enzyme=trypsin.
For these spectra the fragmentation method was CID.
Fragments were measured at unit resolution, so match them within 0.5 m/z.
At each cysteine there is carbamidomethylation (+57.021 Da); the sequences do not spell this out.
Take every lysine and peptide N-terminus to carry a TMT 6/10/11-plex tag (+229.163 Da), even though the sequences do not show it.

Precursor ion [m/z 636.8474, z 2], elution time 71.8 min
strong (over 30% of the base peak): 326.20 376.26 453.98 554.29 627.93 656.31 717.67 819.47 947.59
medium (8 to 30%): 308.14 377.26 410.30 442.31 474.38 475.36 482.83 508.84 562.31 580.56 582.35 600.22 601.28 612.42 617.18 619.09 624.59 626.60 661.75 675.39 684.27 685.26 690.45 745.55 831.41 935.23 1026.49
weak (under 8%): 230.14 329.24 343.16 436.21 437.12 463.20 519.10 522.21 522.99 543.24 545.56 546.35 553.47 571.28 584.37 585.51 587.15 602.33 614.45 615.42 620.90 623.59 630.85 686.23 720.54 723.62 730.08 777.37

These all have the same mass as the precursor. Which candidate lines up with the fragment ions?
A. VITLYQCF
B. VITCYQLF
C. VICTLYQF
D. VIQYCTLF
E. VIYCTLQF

A, i.e. VITLYQCF. Series b and y, matched ions: 11 for A, 5 for B, 4 for C, 3 for D and 3 for E.

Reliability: 99%
Identified fragments:
947.59 b6
819.47 b5
627.93 precursor-H2O^2
326.20 y2
453.98 y3
656.31 b4
617.18 y4
442.31 b2
600.22 y4-NH3
831.41 y6
308.14 y2-H2O
437.12 y3-NH3
436.21 y3-H2O
543.24 b3
329.24 b1